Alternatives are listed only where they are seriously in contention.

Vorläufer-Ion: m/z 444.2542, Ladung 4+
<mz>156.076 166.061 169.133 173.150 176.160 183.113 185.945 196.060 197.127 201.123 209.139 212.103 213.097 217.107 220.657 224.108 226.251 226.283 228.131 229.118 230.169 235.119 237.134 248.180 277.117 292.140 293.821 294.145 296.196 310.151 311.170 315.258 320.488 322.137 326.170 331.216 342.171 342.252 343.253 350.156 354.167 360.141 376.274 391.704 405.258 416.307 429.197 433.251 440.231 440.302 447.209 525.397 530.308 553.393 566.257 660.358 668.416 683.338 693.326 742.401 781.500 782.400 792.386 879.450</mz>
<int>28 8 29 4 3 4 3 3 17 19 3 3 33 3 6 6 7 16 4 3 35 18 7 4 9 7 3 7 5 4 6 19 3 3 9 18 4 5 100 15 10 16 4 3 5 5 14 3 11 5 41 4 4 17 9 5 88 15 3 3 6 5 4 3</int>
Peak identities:
156.08 → y1
213.10 → y2
350.16 → y3
447.21 → y4
224.11 → y4²⁺
683.34 → y6
342.17 → y6²⁺
782.40 → y7
391.70 → y7²⁺
879.45 → y8
440.23 → y8²⁺
293.82 → y8³⁺
343.25 → b1
440.30 → b2
553.39 → b3
668.42 → b4
781.50 → b5
429.20 → y4-H2O
315.26 → a1
525.40 → a3
169.13 → PV-CO internal
197.13 → PV internal
201.12 → LD-CO internal
209.14 → VH-CO internal
212.10 → NP internal
228.13 → IN internal
229.12 → LD internal
235.12 → HP internal
237.13 → VH internal
292.14 → PHG internal
296.20 → PVV internal
311.17 → NPV internal
326.17 → PLD internal
433.25 → PVVH internal
530.31 → PVVHP internal
230.17 → whole tag
Proposed peptide: (tmt)-LPLDINPVVHPHGH
ID confidence: 99%
Bonds covered: 12 of 13
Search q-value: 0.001
Neutral mass: 1772.988 Da
Peptide ends: one end was not made by the enzyme

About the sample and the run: The biological source of the sample is Homo sapiens. Sample details: strain: SaOS-2; material: osteosarcoma cells; tmt mix: MST4 overexpression and empty vector control, three replicates each. Enzymatic digestion was performed using trypsin. Peptides were fragmented with HCD and the spectra were recorded on Orbitrap Fusion.